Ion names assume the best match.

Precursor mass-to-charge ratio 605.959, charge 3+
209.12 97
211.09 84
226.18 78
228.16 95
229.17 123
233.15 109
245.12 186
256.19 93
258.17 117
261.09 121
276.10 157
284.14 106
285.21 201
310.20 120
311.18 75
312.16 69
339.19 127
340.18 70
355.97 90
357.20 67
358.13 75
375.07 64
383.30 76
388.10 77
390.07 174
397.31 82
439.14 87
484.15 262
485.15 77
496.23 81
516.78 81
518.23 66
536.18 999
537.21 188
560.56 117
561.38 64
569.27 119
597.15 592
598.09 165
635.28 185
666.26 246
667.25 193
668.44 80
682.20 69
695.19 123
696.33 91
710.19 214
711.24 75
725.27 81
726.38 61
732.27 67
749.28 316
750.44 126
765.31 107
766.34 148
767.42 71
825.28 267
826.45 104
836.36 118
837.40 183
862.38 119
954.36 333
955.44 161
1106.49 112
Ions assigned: 276.10: y2, 439.14: y3, 536.18: y4, 635.28: y5, 749.28: y6, 375.07: y6^2+, 862.38: y7, 496.23: y8^2+, 1106.49: y9, 209.12: b2, 484.15: b4, 597.15: b5, 710.19: b6, 825.28: b7, 954.36: b8, 518.23: y4-H2O, 732.27: y6-NH3, 682.20: a6, 485.15: b4 13C, 537.21: y4 13C, 598.09: b5 13C, 711.24: b6 13C, 750.44: y6 13C, 826.45: b7 13C, 955.44: b8 13C
Best candidate: HAC[Carbamidomethyl]DILDELNVPYEK
Estimated probability: 0.99
Not ruled out: none in contention
PTMs: carbamidomethylation on C3
Intensity explained: 54%
Backbone bonds with an ion: 11 of 14
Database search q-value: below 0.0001
Species: Bacillus subtilis
Measured neutral mass: 1814.855 Da
Order taken from the database: H1-A2, C3-D4, E14-K15

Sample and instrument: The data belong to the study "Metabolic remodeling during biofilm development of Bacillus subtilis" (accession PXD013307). The origin of the sample is Bacillus subtilis subsp. subtilis NCIB 3610 = ATCC 6051 = DSM 10. Sample conditions: strain: NCIB 3610; material: pellicle biofilm cells; time: 28 h. The protease here was trypsin. Fragmentation was carried out by HCD. Fragments were measured at unit resolution, so match them within 0.5 m/z.